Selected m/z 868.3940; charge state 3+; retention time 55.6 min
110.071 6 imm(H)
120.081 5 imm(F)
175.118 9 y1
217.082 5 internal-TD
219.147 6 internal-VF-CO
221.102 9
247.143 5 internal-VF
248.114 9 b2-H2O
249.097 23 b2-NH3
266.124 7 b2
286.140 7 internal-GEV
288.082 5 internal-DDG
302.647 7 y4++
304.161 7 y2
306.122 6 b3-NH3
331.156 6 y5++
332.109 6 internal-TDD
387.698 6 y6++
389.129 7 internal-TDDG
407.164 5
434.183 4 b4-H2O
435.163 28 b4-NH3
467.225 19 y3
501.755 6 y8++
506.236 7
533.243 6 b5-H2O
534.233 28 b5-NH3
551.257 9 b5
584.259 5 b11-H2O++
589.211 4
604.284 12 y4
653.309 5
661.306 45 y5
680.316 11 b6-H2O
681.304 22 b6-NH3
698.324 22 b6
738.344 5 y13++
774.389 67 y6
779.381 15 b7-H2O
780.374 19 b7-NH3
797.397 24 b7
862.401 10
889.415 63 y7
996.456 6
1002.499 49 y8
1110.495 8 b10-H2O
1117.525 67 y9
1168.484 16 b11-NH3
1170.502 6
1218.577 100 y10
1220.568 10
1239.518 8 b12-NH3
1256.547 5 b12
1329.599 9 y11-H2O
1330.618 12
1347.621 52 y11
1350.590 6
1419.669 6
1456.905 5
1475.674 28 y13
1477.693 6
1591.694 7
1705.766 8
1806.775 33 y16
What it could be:
1. QHGEVFVTDDGAETDLDLGHYER 99%
Elemental formula: C111H163N31O42; Mass error: +1.1 ppm; Bonds covered: 16 of 22; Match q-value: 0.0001; Protein: CTP synthase (pyrG, P65923); Residues: 55-77; Organism: Staphylococcus aureus; Observed mass: 2602.160 Da; Cleavage: one end was not made by the enzyme; Order not shown by the fragments: Q1-H2, G3-V5, T8-D10, G11-A12

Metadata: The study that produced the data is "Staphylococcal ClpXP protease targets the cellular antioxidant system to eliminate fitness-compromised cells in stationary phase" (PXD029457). Organism: Staphylococcus aureus. Proteins were subjected to digestion with trypsin. The spectra were recorded on Orbitrap Fusion Lumos.